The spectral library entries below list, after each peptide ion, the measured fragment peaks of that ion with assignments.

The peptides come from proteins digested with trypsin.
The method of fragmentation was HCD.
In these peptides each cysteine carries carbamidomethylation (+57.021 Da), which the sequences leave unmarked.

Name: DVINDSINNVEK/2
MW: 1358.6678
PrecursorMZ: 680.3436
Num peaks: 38
147.113 16 y1
173.129 20 internal SI-CO
173.440 6
175.119 6
183.113 7 internal SI-H2O
187.108 100 a2
201.124 12 internal SI
202.082 7 internal ND-CO
213.089 7
215.103 59 b2
216.099 9
228.135 17 internal IN
230.077 12 internal ND
258.145 11 y2-H2O
276.156 10 y2
308.941 6
328.190 10 b3
343.161 15 internal IND
412.184 8
429.453 6
446.260 8
452.171 9
489.273 8 y4
586.271 6
603.311 24 y5
654.336 24
659.350 13
716.394 11 y6
740.327 8
803.430 34 y7
804.422 9
901.427 8 y8-NH3
918.455 28 y8
1015.469 20 y9-NH3
1032.499 67 y9
1061.476 9
1128.560 10 y10-NH3
1145.581 14 y10
Certainty: 99%